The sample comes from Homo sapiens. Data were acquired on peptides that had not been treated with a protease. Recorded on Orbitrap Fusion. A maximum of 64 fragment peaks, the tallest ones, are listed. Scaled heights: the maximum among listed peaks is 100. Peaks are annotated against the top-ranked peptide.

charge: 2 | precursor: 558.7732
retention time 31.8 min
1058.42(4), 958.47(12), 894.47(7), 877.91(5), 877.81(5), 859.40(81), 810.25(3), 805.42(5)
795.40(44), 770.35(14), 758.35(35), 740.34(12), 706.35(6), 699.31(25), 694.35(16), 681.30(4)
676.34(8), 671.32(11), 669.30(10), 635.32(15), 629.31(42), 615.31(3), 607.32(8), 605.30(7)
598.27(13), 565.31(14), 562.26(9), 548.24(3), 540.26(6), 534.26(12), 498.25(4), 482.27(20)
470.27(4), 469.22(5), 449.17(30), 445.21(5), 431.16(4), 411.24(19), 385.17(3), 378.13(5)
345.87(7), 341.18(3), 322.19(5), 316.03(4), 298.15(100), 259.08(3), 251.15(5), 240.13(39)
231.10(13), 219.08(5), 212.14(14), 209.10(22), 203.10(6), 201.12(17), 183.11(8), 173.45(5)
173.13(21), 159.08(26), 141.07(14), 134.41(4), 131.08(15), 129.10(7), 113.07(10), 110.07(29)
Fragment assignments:
298.15  y3+
859.40  y8+
795.40  y8-CH4SO+
629.31  y6+
240.13  b3-H2O+
758.35  y7+
449.17  int TEM(+15.99)A
110.07  immonium H
159.08  b2+
209.10  int HA
173.13  int TV-CO
482.27  y5+
411.24  y4+
201.12  int TV
694.35  y7-CH4SO+
131.08  a2+
565.31  y6-CH4SO+
141.07  b2-H2O+
231.10  int TE
740.34  y7-H2O+
958.47  y9+
183.11  int TV-H2O
894.47  y9-CH4SO+
203.10  int TE-CO
378.13  int TEM(+15.99)
219.08  int M(+15.99)A
469.22  int M(+15.99)AIH
251.15  int IH
322.19  int AIH
341.18  b4-H2O+
Peptide matches:
1. GTVTEM(+15.99)AIHAA | 99%
PTMs: oxidation on M6; Precursor mass error: +3.3 ppm; Explained intensity: 73%; Bond coverage: 7 of 10; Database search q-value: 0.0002; Source protein: E3 ubiquitin-protein ligase RNF213 (RNF213, Q63HN8); Measured neutral mass: 1115.532 Da; Order not shown by the fragments: G1-T2, H9-A11